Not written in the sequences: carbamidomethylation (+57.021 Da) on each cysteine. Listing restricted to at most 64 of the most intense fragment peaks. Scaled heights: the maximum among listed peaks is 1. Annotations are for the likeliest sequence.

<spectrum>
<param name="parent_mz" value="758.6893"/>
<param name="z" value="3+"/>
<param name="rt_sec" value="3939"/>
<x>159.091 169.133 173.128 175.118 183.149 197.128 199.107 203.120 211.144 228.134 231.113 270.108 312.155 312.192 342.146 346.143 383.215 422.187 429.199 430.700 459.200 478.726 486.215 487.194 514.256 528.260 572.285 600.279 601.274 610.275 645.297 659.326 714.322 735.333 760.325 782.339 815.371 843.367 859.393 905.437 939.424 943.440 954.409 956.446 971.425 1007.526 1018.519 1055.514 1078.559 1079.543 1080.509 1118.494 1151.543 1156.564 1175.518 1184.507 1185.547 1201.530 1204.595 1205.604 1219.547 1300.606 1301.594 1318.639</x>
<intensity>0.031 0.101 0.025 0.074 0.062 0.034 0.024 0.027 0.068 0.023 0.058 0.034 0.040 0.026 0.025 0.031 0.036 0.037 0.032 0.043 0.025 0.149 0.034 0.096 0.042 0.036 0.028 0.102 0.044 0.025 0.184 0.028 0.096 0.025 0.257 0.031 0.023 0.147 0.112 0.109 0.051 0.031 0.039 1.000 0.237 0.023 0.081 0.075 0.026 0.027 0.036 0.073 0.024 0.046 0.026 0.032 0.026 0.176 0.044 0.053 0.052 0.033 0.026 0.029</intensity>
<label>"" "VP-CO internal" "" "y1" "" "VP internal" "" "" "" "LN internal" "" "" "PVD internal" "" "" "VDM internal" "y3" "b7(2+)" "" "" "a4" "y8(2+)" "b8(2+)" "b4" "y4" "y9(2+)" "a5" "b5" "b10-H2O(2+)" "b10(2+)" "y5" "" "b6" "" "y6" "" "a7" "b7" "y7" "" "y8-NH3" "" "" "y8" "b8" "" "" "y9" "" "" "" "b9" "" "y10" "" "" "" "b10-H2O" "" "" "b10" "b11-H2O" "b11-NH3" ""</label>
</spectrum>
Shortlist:
- DSFHLNEQFTVPVDMMHAR, probability 0.99
PTMs: none
Explained intensity: 76%
Bond coverage: 14 of 18
Protein: Alpha-2-antiplasmin isoform X1 (SERPINF2, A0A6J2B382)
Taxon: Zalophus californianus
Residues whose order the peaks leave open: D1-H4, H17-A18

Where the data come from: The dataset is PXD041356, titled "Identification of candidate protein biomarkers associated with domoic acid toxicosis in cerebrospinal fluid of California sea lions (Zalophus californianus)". Sample organism: Zalophus californianus. Conditions of this sample: material: cerebrospinal fluid; setting: stranded animals in rehabilitation, collected post-mortem. Cleavage enzyme: trypsin. MS/MS acquired on Orbitrap Fusion Lumos.